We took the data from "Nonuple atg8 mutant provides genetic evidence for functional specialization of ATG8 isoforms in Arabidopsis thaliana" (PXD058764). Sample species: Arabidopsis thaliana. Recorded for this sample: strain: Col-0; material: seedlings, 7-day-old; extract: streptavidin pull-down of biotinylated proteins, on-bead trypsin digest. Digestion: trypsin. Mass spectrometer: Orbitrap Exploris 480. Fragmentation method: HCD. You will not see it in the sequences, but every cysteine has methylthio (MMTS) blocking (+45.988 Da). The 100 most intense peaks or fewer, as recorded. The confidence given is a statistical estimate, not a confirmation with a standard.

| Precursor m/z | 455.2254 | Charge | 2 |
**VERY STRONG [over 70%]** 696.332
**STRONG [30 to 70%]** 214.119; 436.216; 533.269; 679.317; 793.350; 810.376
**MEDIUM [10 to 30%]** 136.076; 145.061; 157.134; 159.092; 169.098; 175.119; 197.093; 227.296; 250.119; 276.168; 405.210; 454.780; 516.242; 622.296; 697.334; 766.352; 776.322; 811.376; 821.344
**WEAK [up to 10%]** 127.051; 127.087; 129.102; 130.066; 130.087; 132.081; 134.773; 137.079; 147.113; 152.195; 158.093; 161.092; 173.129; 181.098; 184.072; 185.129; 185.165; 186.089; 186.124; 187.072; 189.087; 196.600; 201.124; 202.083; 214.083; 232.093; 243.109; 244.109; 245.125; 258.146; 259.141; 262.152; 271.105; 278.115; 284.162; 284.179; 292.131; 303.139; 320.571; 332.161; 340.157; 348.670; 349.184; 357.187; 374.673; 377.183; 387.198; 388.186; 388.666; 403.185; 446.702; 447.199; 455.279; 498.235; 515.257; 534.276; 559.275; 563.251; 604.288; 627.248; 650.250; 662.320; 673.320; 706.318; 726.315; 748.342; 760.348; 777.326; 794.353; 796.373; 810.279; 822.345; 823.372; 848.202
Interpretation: VNYQETR, 99%
Modified residues: none
Elemental formula: C38H60N12O14
Precursor mass error: +1.2 ppm
Share of listed intensity explained: 50%
Backbone bonds with an ion: 6 of 6
Measured neutral mass: 908.436 Da
Explained peaks: 136.076 Y immonium | 137.079 Y immonium 13C | 158.093 y1-NH3 | 175.119 y1 | 186.124 a2 | 197.093 b2-NH3 | 214.119 b2 | 250.119 internal-NY-CO | 259.141 y2-NH3 | 276.168 y2 | 278.115 internal-NY | 292.131 internal-YQ | 340.157 y5-NH3 2+ | 348.670 y5 2+ | 349.184 a3 | 377.183 b3 | 387.198 y3-H2O | 388.186 y3-NH3 | 405.210 y3 | 515.257 y4-H2O | 516.242 y4-NH3 | 533.269 y4 | 534.276 y4 13C | 696.332 y5 | 697.334 y5 13C | 793.350 y6-NH3 | 794.353 y6-NH3 13C | 810.376 y6 | 811.376 y6 13C